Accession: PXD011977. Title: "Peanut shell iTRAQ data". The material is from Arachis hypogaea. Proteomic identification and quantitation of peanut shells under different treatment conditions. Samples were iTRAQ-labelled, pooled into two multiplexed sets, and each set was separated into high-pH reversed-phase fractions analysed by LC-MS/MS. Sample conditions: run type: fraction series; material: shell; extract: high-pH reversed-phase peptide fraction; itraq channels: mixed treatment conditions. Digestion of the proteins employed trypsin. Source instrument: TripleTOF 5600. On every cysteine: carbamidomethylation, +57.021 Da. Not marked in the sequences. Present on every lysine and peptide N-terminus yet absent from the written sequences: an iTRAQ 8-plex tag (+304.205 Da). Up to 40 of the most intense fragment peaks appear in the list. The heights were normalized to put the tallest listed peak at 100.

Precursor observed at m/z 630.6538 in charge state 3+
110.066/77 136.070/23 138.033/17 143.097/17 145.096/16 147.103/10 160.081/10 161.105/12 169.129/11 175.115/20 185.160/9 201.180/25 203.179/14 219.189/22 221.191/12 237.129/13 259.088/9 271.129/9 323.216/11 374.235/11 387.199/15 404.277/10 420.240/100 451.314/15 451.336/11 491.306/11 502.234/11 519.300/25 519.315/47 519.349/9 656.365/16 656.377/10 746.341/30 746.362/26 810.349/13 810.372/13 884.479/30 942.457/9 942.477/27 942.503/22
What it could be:
#1 DVHLDPVPFDM(+15.99)ER - very likely, 90%
Modified residues: oxidation on M11
Precursor error: +5.3 ppm
Bonds covered: 5 of 12
Neutral mass: 1888.940 Da
Peak annotations: 387.199: y3-CH4SO, 420.240: b1, 491.306: a2, 519.315: b2, 656.365: b3, 810.349: y6, 884.479: b5